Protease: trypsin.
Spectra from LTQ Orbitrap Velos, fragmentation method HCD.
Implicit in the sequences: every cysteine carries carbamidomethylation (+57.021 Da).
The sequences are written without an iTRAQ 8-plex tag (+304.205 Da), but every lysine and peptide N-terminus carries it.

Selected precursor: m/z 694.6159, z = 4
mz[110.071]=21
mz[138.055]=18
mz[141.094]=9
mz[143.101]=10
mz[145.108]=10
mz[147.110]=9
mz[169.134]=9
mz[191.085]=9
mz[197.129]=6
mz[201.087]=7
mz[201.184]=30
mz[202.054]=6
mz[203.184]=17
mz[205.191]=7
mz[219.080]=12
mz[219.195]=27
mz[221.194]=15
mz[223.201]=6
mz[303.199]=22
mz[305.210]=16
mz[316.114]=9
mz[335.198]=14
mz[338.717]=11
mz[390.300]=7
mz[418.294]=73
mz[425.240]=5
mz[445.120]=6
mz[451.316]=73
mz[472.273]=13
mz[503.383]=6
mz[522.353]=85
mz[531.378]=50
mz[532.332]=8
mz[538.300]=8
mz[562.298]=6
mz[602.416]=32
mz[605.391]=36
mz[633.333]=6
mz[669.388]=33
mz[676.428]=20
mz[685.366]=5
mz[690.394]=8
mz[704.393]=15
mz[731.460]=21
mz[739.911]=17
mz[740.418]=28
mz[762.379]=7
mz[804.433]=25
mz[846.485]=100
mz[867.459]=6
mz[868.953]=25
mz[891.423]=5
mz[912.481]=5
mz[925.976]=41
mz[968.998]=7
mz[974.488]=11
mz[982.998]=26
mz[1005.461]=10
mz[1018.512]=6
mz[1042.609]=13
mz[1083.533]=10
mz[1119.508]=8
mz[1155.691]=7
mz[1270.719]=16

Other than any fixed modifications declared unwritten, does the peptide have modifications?
Yes. To be listed: oxidation on M18.

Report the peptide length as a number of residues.
The peptide is 20 residues long.

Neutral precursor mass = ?
Result 2774.434 Da; calc: (m/z − 1.00728) × 4.

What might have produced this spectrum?
LLAEDPVLDHAEENNAAM[+15.9949]AK
P(correct): 99%

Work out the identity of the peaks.
* 110.07 = immonium H
* 169.13 = internal PV-28
* 191.09 = internal AM[+15.9949]-28
* 197.13 = internal PV
* 201.09 = internal AE
* 219.08 = internal AM[+15.9949]
* 303.20 = y3-64(2+)
* 305.21 = intact tag
* 316.11 = internal AED
* 335.20 = y3(2+)
* 390.30 = a1
* 418.29 = b1
* 425.24 = internal DPVL
* 451.32 = y1
* 503.38 = a2
* 522.35 = y2
* 531.38 = b2
* 562.30 = internal PVLDH
* 602.42 = b3
* 605.39 = y3-64
* 633.33 = internal PVLDHA
* 669.39 = y3
* 676.43 = y4-64
* 704.39 = b10(2+)
* 731.46 = b4
* 739.91 = b11(2+)
* 740.42 = y4
* 804.43 = b12(2+)
* 846.49 = b5
* 868.95 = b13(2+)
* 925.98 = b14(2+)
* 974.49 = b15-17(2+)
* 983.00 = b15(2+)
* 1018.51 = b16(2+)
* 1042.61 = b7
* 1155.69 = b8
* 1270.72 = b9